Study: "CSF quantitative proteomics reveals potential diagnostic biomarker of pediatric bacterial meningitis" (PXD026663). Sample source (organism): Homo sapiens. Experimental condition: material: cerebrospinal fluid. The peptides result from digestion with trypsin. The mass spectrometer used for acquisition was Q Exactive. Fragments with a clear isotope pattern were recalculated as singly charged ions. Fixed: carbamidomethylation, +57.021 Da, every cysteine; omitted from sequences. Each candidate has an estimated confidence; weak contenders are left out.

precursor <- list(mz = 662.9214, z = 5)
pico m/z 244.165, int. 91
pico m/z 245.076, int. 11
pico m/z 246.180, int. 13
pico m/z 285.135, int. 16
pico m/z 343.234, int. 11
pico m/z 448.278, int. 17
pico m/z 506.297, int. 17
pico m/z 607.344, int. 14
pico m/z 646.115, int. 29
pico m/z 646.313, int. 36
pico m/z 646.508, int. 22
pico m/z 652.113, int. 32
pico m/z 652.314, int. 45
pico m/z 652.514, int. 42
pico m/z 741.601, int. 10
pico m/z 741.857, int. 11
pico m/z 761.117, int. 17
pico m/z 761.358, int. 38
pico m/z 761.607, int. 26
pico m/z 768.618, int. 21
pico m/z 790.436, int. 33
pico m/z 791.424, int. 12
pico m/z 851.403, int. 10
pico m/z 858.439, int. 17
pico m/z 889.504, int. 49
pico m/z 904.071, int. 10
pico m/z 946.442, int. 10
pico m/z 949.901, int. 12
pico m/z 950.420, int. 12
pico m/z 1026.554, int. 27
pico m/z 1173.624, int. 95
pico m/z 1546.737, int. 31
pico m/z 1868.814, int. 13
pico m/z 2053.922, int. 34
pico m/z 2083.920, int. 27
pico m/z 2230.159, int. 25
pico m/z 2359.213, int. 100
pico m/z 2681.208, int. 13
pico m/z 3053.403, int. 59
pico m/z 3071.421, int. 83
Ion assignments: 246.180 is y2+, 448.278 is y4+, 790.436 is y7+, 889.504 is y8+, 1026.554 is y9+, 1173.624 is y10+, 1546.737 is y13+, 946.442 is y16++, 646.313 is b9++
Candidate peptides:
  GK(+162.05)WERPFEVKDTEEEDFHVDQVTTVK - 20%
  GKWERPFEVK(+162.05)DTEEEDFHVDQVTTVK - 5%
Positional isomers that this scan does not fully resolve.
Observed mass: 3309.571 Da